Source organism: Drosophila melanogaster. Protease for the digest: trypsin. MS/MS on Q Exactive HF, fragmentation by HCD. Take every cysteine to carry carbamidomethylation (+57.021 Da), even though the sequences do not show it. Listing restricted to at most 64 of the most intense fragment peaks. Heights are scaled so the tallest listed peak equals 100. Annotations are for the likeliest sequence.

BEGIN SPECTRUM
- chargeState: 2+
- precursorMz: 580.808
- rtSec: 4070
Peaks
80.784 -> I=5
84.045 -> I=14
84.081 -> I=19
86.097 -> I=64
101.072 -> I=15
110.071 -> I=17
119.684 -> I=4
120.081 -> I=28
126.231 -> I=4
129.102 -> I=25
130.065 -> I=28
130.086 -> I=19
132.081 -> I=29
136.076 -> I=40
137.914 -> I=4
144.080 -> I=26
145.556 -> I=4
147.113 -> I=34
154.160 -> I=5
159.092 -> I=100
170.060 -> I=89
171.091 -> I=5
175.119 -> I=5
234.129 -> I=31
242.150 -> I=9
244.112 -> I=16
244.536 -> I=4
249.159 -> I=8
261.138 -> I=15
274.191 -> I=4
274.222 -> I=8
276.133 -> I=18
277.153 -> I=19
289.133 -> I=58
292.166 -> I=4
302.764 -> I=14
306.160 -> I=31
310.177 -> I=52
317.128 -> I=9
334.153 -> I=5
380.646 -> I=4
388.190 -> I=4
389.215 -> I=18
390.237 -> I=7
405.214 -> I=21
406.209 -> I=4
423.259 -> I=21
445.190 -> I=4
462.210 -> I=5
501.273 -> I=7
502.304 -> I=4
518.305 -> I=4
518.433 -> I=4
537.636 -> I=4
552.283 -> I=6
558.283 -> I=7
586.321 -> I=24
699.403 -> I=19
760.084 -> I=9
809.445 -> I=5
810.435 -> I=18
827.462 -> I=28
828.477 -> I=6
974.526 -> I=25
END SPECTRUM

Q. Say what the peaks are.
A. 147.113 is y1 +K | 310.177 is y2 +Y | 423.259 is y3 +I | 586.321 is y4 +Y | 699.403 is y5 +L | 827.462 is y6 +Q | 974.526 is y7 +F | 334.153 is b2 +WF | 462.210 is b3 +Q | 129.102 is y1-18 | 130.086 is y1-17 | 292.166 is y2-18 | 810.435 is y6-17 | 445.190 is b3-17 | 306.160 is a2 | 242.150 is internal QL | 249.159 is internal LY-28 | 276.133 is internal FQ | 277.153 is internal LY | 389.215 is internal FQL | 390.237 is internal LYI | 405.214 is internal QLY | 552.283 is internal FQLY | 84.045 is immonium Q-17 | 84.081 is immonium K-17 | 86.097 is immonium L/I | 101.072 is immonium Q | 120.081 is immonium F | 136.076 is immonium Y | 159.092 is immonium W

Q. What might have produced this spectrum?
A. WFQLYIYK
Estimated probability: 0.99
Other contenders: none close

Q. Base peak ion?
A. The peak at m/z 159.092 comes from immonium W, that is, the immonium ion of tryptophan.